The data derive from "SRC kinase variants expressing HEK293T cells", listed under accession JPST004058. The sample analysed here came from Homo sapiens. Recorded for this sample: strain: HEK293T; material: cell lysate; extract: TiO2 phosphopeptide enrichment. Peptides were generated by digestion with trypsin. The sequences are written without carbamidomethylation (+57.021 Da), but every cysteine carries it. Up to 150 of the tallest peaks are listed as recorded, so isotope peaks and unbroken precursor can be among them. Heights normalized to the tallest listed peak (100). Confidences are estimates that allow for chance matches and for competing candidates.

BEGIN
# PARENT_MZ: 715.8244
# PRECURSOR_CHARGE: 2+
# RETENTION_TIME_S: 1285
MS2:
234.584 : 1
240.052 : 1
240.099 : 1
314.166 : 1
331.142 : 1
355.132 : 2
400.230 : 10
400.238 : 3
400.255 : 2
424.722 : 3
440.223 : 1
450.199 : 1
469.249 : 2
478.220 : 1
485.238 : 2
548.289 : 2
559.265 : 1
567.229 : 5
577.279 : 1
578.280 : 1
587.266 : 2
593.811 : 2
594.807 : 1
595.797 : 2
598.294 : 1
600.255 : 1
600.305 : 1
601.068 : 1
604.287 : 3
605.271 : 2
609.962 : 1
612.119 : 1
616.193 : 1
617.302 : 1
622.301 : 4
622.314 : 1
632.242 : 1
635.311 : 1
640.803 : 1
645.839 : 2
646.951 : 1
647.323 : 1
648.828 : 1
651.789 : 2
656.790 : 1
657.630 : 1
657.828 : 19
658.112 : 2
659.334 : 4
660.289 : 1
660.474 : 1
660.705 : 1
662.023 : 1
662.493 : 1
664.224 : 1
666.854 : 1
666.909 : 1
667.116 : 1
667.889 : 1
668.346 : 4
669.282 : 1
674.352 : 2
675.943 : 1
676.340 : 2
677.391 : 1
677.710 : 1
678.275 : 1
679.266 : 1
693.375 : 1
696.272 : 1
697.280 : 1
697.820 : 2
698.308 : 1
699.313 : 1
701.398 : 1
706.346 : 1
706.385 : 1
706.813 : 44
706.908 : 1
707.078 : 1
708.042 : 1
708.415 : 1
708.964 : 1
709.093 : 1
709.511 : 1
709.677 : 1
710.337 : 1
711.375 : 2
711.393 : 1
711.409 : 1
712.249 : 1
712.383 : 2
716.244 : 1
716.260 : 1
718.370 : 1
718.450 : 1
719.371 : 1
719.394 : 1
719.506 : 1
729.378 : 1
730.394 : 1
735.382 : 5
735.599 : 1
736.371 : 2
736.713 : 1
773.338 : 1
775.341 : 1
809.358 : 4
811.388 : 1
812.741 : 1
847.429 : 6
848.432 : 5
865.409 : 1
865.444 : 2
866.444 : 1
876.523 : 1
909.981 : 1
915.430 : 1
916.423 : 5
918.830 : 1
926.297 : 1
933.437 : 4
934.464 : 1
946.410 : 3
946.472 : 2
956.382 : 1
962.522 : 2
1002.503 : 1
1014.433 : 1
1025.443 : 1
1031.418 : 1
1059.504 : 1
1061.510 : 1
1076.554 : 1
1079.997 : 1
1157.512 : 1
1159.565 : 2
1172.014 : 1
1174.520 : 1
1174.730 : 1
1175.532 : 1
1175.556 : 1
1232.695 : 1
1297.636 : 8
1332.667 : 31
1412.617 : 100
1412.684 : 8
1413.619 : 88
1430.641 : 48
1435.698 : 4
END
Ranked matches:
- QQDLHLES[Phospho]PQR (99%)
PTMs: phosphorylation on S8
Formula: C56H92N19O23P
Theoretical neutral mass: 1429.6351 Da
Explained intensity: 28%
Bonds covered: 8 of 10
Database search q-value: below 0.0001
Organism: Homo sapiens
Assignments:
240.10  b2-NH3
355.13  b3-NH3
400.23  y3
424.72  y7-H3PO4++
469.25  y4-H3PO4
485.24  b4
567.23  y4
598.29  y5-H3PO4
604.29  b5-H2O
605.27  b5-NH3
622.30  b5
651.79  y10++
678.28  y5-H2O
696.27  y5
697.28  y5 isotope
706.81  p-H2O++
711.38  y6-H3PO4
735.38  b6
809.36  y6
933.44  b8-H3PO4
946.41  y7
1031.42  b8
1059.50  y8
1076.55  y9-H3PO4
1157.51  y9-NH3
1174.52  y9
1175.53  y9 isotope
1430.64  p